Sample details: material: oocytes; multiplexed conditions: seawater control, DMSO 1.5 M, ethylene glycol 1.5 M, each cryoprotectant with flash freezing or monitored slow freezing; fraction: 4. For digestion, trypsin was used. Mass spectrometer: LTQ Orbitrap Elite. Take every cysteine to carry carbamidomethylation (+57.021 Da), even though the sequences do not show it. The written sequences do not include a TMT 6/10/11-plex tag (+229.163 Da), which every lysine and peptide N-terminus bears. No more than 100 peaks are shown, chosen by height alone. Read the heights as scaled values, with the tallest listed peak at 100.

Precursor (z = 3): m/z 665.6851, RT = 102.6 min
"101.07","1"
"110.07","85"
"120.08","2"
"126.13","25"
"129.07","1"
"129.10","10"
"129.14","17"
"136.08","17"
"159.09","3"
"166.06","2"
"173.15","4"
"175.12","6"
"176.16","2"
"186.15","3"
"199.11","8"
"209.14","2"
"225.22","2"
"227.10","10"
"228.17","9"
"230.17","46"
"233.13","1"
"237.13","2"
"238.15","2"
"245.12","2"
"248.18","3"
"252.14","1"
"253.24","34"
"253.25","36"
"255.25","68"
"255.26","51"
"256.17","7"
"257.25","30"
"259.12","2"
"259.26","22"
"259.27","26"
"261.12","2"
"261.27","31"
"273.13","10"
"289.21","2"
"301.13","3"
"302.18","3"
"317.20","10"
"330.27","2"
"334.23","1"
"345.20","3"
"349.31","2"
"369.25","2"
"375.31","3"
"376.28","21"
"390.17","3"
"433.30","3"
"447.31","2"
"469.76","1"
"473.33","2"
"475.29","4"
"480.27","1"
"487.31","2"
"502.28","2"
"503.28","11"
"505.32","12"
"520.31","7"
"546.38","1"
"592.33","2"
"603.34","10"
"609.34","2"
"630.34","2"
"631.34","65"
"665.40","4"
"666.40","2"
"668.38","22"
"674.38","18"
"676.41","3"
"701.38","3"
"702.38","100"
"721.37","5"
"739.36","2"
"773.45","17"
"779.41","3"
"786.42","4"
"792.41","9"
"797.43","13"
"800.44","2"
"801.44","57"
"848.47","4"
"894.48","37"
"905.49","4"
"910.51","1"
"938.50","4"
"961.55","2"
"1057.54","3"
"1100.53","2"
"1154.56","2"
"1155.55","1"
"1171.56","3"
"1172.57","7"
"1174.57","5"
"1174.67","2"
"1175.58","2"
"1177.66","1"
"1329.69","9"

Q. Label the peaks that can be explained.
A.
| m/z | ion |
|---|---|
| 376.28 | y1 +K |
| 505.32 | y2 +E |
| 668.38 | y3 +Y |
| 797.43 | y4 +E |
| 894.48 | y5 +P |
| 1057.54 | y6 +Y |
| 317.20 | b1 +S |
| 503.28 | b2 +W |
| 631.34 | b3 +Q |
| 702.38 | b4 +A |
| 801.44 | b5 +V |
| 938.50 | b6 +H |
| 469.76 | b6++ |
| 487.31 | y2-H2O |
| 779.41 | y4-H2O |
| 289.21 | a1 |
| 475.29 | a2 |
| 603.34 | a3 |
| 674.38 | a4 |
| 773.45 | a5 |
| 910.51 | a6 |
| 199.11 | int PE-CO |
| 209.14 | int VH-CO |
| 227.10 | int PE |
| 233.13 | int YP-CO |
| 237.13 | int VH |
| 261.12 | int YP |
| 273.13 | int HY-CO |
| 301.13 | int HY |
| 390.17 | int YPE |
| 101.07 | Q immonium |
| 110.07 | H immonium |
| 136.08 | Y immonium |
| 159.09 | W immonium |
| 230.17 | whole tag |
| 126.13 | reporter ion |
| 129.14 | reporter ion |

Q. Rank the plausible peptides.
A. SWQAVHYPEYEK, probability 99%

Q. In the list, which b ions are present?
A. b1, b2, b3, b4, b5 and b6.

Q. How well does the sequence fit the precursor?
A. A theoretical m/z of 665.6841 puts the error at +1.6 ppm.